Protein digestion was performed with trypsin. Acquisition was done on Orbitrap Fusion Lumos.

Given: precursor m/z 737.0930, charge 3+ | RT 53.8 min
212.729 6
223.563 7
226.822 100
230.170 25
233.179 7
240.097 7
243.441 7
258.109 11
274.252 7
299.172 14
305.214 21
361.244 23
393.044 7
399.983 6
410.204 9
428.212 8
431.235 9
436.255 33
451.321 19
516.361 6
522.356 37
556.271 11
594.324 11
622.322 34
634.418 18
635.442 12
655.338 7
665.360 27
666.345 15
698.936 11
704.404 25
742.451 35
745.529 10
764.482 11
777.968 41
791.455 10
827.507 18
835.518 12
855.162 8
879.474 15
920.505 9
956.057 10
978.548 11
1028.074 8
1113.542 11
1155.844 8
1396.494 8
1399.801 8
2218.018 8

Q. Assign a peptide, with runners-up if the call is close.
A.
1. AVQEQVASEK(+304.21)AELAK(+304.21), probability 99%

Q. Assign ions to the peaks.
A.
777.968 y9(2+)
522.356 y2
742.451 y8(2+)
305.214 intact tag
451.321 y1
827.507 y10(2+)
634.418 y6(2+)
299.172 b3
835.518 y5
635.442 y3
698.936 y7(2+)
764.482 y4
556.271 b5
956.057 y12(2+)
410.204 b4-H2O
428.212 b4
655.338 b6

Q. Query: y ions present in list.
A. y1, y2, y3, y4, y5, y6, y7, y8, y9, y10 and y12.

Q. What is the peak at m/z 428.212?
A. What appears at m/z 428.212 is b4, namely the first 4 residues (AVQE), charge 1+.